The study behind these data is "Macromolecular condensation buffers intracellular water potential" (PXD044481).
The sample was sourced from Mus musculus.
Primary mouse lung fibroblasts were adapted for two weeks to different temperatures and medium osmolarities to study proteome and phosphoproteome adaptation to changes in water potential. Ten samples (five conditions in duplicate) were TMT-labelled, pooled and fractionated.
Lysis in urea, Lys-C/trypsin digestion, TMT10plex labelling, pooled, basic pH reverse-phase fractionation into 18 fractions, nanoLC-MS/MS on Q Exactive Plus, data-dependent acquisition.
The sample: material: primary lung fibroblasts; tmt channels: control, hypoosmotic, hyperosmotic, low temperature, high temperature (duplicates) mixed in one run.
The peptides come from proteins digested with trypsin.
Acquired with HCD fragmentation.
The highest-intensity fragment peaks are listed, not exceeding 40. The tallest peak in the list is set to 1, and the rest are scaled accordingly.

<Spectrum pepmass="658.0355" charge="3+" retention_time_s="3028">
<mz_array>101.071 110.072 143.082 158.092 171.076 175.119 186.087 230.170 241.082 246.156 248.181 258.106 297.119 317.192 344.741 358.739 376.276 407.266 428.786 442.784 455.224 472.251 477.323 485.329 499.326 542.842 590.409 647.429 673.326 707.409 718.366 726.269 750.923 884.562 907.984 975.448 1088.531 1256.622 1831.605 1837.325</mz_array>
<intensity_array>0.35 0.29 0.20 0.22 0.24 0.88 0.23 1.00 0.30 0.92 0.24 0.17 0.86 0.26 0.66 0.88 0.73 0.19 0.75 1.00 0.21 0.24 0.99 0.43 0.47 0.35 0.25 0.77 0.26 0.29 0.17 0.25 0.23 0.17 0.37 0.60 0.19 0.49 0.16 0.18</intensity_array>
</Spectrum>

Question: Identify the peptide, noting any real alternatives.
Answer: [TMT6plex]-K[TMT6plex]EPAISSQNSPEAR 0.99

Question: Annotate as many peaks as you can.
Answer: [(101.071, "imm. Q"), (158.092, "y1-NH3"), (175.119, "y1"), (230.170, "cleaved tag"), (246.156, "y2"), (358.739, "b2++"), (407.266, "b3++"), (442.784, "b4++"), (455.224, "y4-NH3"), (472.251, "y4"), (499.326, "b5++"), (542.842, "b6++"), (673.326, "y6"), (707.409, "b9++"), (750.923, "b10++"), (884.562, "b4"), (975.448, "y9"), (1088.531, "y10"), (1256.622, "y12")]

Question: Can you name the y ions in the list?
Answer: y1, y2, y4, y6, y9, y10 and y12.

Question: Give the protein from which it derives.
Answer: Transcription elongation factor A protein 1 (Tcea1, P10711), residues 91 to 104.

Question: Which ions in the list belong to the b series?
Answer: b2, b3, b4, b5, b6, b9 and b10.